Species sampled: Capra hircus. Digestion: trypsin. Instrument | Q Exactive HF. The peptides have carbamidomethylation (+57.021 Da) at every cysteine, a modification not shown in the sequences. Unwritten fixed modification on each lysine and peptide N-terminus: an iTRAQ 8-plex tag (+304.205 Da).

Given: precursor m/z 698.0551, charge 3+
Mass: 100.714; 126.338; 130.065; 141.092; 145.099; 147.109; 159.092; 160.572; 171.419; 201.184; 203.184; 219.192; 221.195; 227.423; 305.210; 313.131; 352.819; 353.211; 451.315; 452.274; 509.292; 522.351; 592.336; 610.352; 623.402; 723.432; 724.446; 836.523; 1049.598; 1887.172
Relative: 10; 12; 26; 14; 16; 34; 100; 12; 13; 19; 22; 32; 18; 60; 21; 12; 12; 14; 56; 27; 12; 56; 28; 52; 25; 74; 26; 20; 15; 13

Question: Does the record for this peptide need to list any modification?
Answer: No, none.

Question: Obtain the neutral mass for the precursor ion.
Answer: The m/z less the proton mass (1.00728), all multiplied by 3, is 2091.143 Da.

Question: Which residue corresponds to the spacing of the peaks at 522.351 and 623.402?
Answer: A gap of 101.051 fits threonine (T), residue mass 101.048.

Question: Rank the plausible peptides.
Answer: FGTLLSGSWDTTAK (99%)

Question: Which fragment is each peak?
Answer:
m/z 159.092: imm(W)
m/z 723.432: b4
m/z 522.351: y2
m/z 451.315: y1
m/z 610.352: b3
m/z 592.336: b3-H2O
m/z 452.274: b1
m/z 724.446: y4
m/z 623.402: y3
m/z 305.210: cleaved tag
m/z 836.523: b5
m/z 1049.598: b8-H2O

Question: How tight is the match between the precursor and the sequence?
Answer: Calculation gives m/z 698.0560, hence an error of -1.3 ppm.

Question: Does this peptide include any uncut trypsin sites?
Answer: Count: 0.

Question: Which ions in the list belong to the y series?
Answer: y1, y2, y3 and y4.